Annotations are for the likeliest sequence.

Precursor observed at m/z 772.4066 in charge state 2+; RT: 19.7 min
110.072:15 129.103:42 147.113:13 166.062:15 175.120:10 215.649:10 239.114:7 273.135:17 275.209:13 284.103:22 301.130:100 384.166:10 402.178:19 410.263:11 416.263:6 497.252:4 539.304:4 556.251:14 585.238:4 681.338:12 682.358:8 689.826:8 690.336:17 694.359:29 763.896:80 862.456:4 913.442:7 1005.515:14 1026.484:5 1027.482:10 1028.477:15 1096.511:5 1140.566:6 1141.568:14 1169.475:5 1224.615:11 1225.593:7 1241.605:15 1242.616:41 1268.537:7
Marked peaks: y1 (175.120), y3 (416.263), y5 (682.358), y8 (1005.515), y11^2 (694.359), b3 (410.263), b4 (539.304), b7 (862.456), b10-NH3 (1224.615), precursor-NH3^2 (763.896), immonium H (110.072)
Shortlist:
1) RPREPPEHELQR (confident, 99%)
PTMs: none
Calculated mass: 1542.8015 Da
Share of listed intensity explained: 29%
Bonds covered: 6 of 11
From protein: Retinitis pigmentosa 9 protein homolog (rp9, P97762)
Measured neutral mass: 1542.799 Da

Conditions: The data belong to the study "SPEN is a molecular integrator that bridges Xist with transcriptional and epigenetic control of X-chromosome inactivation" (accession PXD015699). In terms of species, the sample is from Mus musculus. Protease for the digest: trypsin. Instrument and fragmentation method: Q Exactive HF-X, HCD.